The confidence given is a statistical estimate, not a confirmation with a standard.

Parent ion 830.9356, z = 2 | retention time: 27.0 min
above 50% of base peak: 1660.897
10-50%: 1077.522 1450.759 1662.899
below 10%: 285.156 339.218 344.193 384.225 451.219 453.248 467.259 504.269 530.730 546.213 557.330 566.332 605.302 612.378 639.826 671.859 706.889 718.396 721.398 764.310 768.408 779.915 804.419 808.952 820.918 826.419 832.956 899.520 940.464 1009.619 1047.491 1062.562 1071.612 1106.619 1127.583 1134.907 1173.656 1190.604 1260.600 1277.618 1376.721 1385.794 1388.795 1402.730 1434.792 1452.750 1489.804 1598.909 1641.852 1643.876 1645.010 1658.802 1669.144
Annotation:
ion	m/z
y6	826.419
y7 +N	940.464
y8 +H	1077.522
y9 +I	1190.604
y11 +VS	1376.721
y12 +L	1489.804
b3 +GNL	285.156
b4 +V	384.225
b7 +SIH	721.398
y10-NH3	1260.600
b5-H2O	453.248
b6-H2O	566.332
Interpretation: GNLVSIHNFNINYR
Chance of being right: 90%
Next best: n/a
Modified residues: none | Precursor mass error: +5.1 ppm | Share of listed intensity explained: 21% | Cleavages seen: 7 of 13 | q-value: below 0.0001 | Taxon: Homo sapiens | Residues whose order the peaks leave open: G1-N2, F9-R14

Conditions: Taxon: Homo sapiens. The peptides result from digestion with trypsin. Spectra were acquired on maXis.